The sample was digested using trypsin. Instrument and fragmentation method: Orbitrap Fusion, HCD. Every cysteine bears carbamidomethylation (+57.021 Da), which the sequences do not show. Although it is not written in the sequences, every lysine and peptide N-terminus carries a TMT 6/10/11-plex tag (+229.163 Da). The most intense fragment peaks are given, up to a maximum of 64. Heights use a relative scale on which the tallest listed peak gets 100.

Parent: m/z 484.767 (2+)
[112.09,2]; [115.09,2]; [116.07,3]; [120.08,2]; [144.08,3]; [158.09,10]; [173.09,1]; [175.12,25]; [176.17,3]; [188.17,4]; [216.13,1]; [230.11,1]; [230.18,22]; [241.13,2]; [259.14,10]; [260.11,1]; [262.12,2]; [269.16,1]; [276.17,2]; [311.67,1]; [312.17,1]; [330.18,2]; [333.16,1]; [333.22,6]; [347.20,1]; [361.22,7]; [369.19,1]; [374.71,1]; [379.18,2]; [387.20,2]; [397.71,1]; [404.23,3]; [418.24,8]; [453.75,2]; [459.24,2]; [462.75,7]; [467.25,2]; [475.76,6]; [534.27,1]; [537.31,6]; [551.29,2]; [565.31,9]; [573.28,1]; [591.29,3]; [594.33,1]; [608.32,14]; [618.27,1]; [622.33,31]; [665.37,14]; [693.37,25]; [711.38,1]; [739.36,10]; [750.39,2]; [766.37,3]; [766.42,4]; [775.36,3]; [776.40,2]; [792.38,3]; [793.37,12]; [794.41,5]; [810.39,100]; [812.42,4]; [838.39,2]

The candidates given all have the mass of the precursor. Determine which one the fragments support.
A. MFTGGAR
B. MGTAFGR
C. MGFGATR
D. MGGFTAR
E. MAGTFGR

The answer is C, MGFGATR. Series b and y, matched ions: 4 for A, 6 for B, 12 for C, 8 for D and 4 for E.

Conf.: 0.99
Interpreted peaks:
- 622.33: b4
- 175.12: y1
- 693.37: b5
- 665.37: a5
- 608.32: y6
- 259.14: y2-NH3
- 158.09: y1-NH3
- 565.31: b3
- 418.24: b2
- 361.22: b1
- 333.22: a1
- 475.76: p-H2O++
- 537.31: a3
- 794.41: b6
- 766.42: a6
- 404.23: y4
- 591.29: y6-NH3
- 112.09: immonium R-NH3
- 387.20: y4-NH3
- 551.29: y5
- 262.12: int GFG
- 276.17: y2
- 330.18: y3-NH3
- 776.40: b6-H2O
- 120.08: immonium F
- 594.33: a4
- 333.16: int GFGA
- 173.09: int AT
- 534.27: y5-NH3
- 230.11: int GAT
- 347.20: y3